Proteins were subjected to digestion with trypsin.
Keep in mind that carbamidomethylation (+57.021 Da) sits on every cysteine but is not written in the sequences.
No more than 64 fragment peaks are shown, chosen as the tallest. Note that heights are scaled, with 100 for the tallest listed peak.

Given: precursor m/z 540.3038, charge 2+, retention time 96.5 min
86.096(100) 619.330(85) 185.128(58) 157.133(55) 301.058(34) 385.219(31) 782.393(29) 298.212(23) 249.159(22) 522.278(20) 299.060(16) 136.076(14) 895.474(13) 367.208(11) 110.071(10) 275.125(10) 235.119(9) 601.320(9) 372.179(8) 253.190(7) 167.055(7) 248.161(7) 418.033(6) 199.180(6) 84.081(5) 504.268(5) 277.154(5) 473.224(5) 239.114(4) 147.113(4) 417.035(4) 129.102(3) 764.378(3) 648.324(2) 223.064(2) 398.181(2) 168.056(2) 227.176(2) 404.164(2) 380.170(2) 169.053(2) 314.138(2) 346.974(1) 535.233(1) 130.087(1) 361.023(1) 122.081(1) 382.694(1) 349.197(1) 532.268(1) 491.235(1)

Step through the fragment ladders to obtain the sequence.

The precursor m/z of 540.3038 at charge 2+ translates to a neutral mass of 1078.593 Da.

With water plus a proton (19.018) as the starting point, the y ladder from the C-terminus reads:
y1 147.113: +128.095 = K
y2 248.161: +101.048 = T
y3 385.219: +137.058 = H
y4 522.278: +137.059 = H
y5 619.330: +97.052 = P
y6 782.393: +163.063 = Y
y7 895.474: +113.081 = L/I
Remainder from the last y ion to MH+: 184.13 = tentatively A + L/I, order unknown

b series read N-terminus first; origin at a proton (1.007):
b2 185.128: +184.121 = tentatively A + L/I, order unknown
b3 298.212: +113.084 = L/I

Reading, N- to C-terminus: (184.121 Da)LYPHHTK (unresolved stretches are given as masses). Mass does not tell L from I, so L stands for either.

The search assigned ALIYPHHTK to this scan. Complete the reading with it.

184.121: AL, 184.121 by calculation
Whole peptide: calculated 1078.592 Da, measured 1078.593.

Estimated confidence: near certain
Fragment matches: 147.113 [y1], 248.161 [y2], 385.219 [y3], 522.278 [y4], 619.330 [y5], 782.393 [y6], 895.474 [y7], 185.128 [b2], 298.212 [b3], 129.102 [y1-H2O], 130.087 [y1-NH3], 367.208 [y3-H2O], 504.268 [y4-H2O], 601.320 [y5-H2O], 764.378 [y6-H2O], 382.694 [y6-H2O 2+], 157.133 [a2], 199.180 [int LI-CO], 227.176 [int LI], 235.119 [int PH], 239.114 [int HT], 249.159 [int IY-CO], 275.125 [int HH], 277.154 [int IY], 372.179 [int PHH], 398.181 [int YPH], 473.224 [int PHHT], 84.081 [immonium K-NH3], 86.096 [immonium L/I], 110.071 [immonium H], 136.076 [immonium Y]